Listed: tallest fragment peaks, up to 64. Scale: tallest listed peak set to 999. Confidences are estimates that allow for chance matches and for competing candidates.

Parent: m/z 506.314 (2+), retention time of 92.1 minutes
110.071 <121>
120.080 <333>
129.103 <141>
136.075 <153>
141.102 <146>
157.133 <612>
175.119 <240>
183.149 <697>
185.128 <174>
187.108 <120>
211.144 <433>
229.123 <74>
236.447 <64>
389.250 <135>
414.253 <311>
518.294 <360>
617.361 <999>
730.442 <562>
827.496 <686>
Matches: {"ALPLVELTR": "99%"}
Elemental formula: C46H82N12O13
Explained intensity: 82%
Backbone bonds with an ion: 6 of 8
Protein: NADPH-dependent FMN reductase (msuE1, Q1LD40)
Order not fixed by the main ion series: A1-L2, L7-T8
Fragment annotation: 175.119 is y1 | 389.250 is y3 | 518.294 is y4 | 617.361 is y5 | 730.442 is y6 | 827.496 is y7 | 414.253 is y7++ | 185.128 is b2 | 157.133 is a2 | 183.149 is internal LP-CO | 211.144 is internal LP

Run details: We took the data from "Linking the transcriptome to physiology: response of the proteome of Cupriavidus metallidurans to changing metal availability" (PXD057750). Sample origin: Cupriavidus metallidurans CH34. Sample conditions: medium: Tris-buffered mineral salt medium with sodium gluconate. Peptides were produced with trypsin as the protease. Fragmentation: HCD; instrument: Orbitrap Exploris 480.